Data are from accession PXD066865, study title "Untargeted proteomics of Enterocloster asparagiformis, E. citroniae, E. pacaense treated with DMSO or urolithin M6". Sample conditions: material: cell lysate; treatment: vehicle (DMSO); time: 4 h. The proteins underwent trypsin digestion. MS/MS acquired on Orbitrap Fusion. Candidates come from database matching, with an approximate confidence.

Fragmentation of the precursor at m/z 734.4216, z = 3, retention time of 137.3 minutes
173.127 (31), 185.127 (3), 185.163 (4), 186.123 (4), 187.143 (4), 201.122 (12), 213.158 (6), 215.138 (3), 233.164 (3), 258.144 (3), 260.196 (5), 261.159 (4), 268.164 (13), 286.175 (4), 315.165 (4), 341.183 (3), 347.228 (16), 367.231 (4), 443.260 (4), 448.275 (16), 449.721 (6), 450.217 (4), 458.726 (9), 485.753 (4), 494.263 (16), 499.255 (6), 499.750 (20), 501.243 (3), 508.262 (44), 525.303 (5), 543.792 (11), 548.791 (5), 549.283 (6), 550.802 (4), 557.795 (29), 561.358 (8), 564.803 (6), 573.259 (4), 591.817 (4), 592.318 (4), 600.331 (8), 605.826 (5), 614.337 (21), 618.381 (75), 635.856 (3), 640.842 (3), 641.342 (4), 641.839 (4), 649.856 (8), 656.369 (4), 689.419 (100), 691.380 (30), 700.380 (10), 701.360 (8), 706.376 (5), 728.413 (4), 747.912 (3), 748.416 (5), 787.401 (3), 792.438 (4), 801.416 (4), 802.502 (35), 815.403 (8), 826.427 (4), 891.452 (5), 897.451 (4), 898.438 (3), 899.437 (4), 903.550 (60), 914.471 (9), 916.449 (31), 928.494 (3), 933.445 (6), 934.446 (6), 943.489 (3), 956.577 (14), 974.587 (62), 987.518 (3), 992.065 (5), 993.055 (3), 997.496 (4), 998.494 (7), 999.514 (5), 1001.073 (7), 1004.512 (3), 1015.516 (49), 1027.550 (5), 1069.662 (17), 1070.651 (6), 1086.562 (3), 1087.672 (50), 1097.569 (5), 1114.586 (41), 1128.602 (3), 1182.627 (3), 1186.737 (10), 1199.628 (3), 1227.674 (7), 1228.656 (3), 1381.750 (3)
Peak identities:
260.196: y2 +LK
347.228: y3 +S
448.275: y4 +T
561.358: y5 +L
618.381: y6 +G
689.419: y7 +A
802.502: y8 +L
903.550: y9 +T
974.587: y10 +A
1087.672: y11 +L
1186.737: y12 +V
1001.073: y20^2
201.122: b2 +SL
258.144: b3 +G
573.259: b6 +SNN
701.360: b7 +K
916.449: b9 +TN
458.726: b9^2
1015.516: b10 +V
508.262: b10^2
1114.586: b11 +V
557.795: b11^2
1227.674: b12 +L
614.337: b12^2
649.856: b13^2 +A
700.380: b14^2 +T
792.438: b16^2 +LA
956.577: y10-18
1069.662: y11-18
1070.651: y11-17
992.065: y20-18^2
898.438: b9-18
449.721: b9-18^2
450.217: b9-17^2
997.496: b10-18
998.494: b10-17
499.255: b10-18^2
499.750: b10-17^2
1097.569: b11-17
548.791: b11-18^2
549.283: b11-17^2
605.826: b12-17^2
641.342: b13-17^2
1381.750: b14-18
691.380: b14-18^2
747.912: b15-18^2
748.416: b15-17^2
173.127: a2
987.518: a10
728.413: parent-18^3
185.127: int(LA)
185.163: int(VL-28)
187.143: int(TL-28)
213.158: int(VL)
215.138: int(TL)
268.164: int(LAT-18)
286.175: int(LAT)
315.165: int(TNV)
443.260: int(KTNV)
641.839: b13-17^2 iso1
Sequence: SLGSNNKTNVVLATLAGLTSLK (prob. 99%)
Modifications: none; Formula: C95H169N27O32; Monoisotopic mass: 2200.2427 Da; Mass error: +0.1 ppm; Bond coverage: 16 of 21; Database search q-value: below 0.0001; Residues the ladder does not order: S1-L2, S4-N6, T8-N9, L21-K22